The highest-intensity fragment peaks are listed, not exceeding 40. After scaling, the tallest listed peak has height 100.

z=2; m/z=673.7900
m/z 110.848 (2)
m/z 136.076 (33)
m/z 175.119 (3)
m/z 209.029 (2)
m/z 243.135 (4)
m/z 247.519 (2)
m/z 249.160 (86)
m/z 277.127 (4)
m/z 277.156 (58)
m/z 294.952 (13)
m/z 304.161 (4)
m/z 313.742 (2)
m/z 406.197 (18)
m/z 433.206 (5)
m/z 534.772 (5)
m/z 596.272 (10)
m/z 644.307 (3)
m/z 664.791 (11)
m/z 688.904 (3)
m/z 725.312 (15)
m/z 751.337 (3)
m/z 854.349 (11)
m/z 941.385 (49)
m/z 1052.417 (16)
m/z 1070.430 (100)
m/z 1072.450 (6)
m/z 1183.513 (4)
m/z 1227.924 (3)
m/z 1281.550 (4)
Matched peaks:
136.08,Y immonium
175.12,y1
243.14,internal-LE
249.16,a2
277.16,b2
304.16,y2
406.20,b3
433.21,y3
596.27,y4
664.79,precursor-H2O 2+
725.31,y5
854.35,y6
941.39,y7
1052.42,y8-H2O
1070.43,y8
1183.51,y9
Putative peptide: YLESEEYQ(deam)ER
Assignment confidence: 99%
Modifications: deamidation on Q8
Molecular formula: C58H83N13O24
Calculated mass: 1345.5674 Da
Backbone bonds with an ion: 9 of 9
Source protein: Small ribosomal subunit protein mS40 (MRPS18B, Q9Y676)
Protein positions: 58-67
Observed mass: 1345.565 Da
Residues the ladder does not order: none

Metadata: Origin (species): Homo sapiens. The proteins were cleaved with trypsin. Fragmentation was done with HCD.